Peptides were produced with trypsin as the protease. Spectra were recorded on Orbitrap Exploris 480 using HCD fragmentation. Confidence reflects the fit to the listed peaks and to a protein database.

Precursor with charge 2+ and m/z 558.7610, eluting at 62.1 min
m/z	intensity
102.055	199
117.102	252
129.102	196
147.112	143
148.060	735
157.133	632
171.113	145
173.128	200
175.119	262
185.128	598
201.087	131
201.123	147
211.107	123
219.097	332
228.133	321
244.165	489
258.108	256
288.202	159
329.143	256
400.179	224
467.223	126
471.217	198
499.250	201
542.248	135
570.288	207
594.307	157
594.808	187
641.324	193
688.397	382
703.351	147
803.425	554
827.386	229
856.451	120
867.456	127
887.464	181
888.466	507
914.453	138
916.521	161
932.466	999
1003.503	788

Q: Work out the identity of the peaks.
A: 148.060 y1, 219.097 y2, 171.113 b2, 499.250 b6, 570.288 b7, 641.324 b8, 827.386 b10, 201.087 y2-H2O, 102.055 immonium E

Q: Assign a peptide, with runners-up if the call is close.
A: VADAAAAAADAAE
Match confidence: 99%
Could also be: none
Probably mixed in: IAEDGTEIIR (2+), giving 175.119 y1, 185.128 b2, 288.202 y2, 688.397 y6, 803.425 y7, 932.466 y8, 1003.503 y9